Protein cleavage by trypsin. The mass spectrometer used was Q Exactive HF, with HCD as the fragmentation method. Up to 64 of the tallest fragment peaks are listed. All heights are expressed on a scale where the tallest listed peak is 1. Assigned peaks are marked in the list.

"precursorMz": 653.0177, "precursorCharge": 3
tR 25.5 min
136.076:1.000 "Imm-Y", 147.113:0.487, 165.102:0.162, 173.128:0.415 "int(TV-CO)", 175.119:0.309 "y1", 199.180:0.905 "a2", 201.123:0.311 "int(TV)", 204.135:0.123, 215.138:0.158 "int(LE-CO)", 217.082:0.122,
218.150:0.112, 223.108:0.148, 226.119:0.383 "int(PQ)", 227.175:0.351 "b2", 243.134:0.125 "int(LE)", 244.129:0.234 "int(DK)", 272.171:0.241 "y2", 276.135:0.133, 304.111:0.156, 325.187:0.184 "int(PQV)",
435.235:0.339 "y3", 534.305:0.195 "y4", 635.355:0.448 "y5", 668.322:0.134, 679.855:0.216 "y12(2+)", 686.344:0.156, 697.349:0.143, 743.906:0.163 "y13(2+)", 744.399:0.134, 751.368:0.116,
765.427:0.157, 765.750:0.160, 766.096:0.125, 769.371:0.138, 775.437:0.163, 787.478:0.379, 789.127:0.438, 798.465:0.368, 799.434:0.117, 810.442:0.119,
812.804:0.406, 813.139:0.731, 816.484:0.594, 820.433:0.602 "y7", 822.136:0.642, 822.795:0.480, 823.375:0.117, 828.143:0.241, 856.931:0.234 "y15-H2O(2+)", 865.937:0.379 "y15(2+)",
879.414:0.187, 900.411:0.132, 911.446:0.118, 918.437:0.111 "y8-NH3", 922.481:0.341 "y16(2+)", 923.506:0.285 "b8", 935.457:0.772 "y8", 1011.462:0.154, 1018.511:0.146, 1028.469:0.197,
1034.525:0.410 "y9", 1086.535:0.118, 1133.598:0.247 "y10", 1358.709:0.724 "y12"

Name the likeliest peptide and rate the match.
#1 ILEDKPQVVDGQTVYPR (0.99)

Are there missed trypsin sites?
No missed cleavages.

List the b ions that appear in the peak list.
b2 and b8.

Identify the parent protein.
RRM domain-containing protein (pdam_00019346, A0A3M6V0W7, Pocillopora damicornis), residues 69 to 85.